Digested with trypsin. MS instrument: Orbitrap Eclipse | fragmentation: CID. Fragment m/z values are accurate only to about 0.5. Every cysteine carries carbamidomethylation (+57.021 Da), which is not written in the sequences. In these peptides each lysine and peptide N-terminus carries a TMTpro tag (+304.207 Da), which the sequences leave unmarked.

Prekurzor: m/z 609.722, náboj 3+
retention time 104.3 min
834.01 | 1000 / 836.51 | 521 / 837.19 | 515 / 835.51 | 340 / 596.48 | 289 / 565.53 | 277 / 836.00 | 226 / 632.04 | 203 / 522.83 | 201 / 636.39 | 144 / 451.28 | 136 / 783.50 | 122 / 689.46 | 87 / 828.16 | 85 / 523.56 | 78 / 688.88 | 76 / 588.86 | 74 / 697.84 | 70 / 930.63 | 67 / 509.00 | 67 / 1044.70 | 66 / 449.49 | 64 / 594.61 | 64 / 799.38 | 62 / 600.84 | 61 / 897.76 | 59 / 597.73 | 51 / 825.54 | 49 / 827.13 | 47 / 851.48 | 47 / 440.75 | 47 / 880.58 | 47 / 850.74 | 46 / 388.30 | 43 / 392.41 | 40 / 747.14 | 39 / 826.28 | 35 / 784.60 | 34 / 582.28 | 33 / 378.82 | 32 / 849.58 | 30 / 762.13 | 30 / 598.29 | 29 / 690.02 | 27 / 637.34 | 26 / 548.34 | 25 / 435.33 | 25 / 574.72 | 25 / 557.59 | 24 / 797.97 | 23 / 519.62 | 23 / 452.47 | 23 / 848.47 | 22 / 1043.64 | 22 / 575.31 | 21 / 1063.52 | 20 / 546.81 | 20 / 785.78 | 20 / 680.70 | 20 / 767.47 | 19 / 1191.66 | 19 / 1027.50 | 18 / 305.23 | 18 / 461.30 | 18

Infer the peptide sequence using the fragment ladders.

Converting the precursor at m/z 609.722 (3+) to neutral mass gives 1826.144 Da.

y ions, from the C-terminus, starting at water plus a proton (19.018):
y1 451.28: +432.26 = K(+304.21)
y2 565.53: +114.25 = N
y3 636.39: +70.86 = A
y4 783.50: +147.11 = F
y5 930.63: +147.13 = F
y6 1043.64: +113.01 = L/I
Delta (MH+ - last y): 783.51 = a stretch that the mass alone does not identify

b ladder from the N-terminus, baseline proton = 1.007:
b1 461.30: +460.29 = R with the terminal +304.21
b? 897.76: +436.46 = a stretch that the mass alone does not identify
b? 1044.70: +146.94 = F

The complement of y 1043.64 lies 323.22 from b 461.30: a gap consistent with C(+57.02) + Y, or H + W

Sequence with mass gaps: R(323.22 Da)LFFANK. Mass does not tell L from I, so L stands for either.

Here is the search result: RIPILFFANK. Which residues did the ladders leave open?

IPI weighs 323.221, for the gap of 323.22.
Whole peptide: calculated 1826.143 Da, measured 1826.144.

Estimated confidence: very strong
Explained peaks: b5 2+ 449.49, y1 451.28, y1 isotope 452.47, b1 461.30, y2-NH3 548.34, y2 565.53, b7 2+ 596.48, b8 2+ 632.04, y3 636.39, y3 isotope 637.34, y4 783.50, b5-NH3 880.58, b5 897.76, y5 930.63, y6 1043.64, b6 1044.70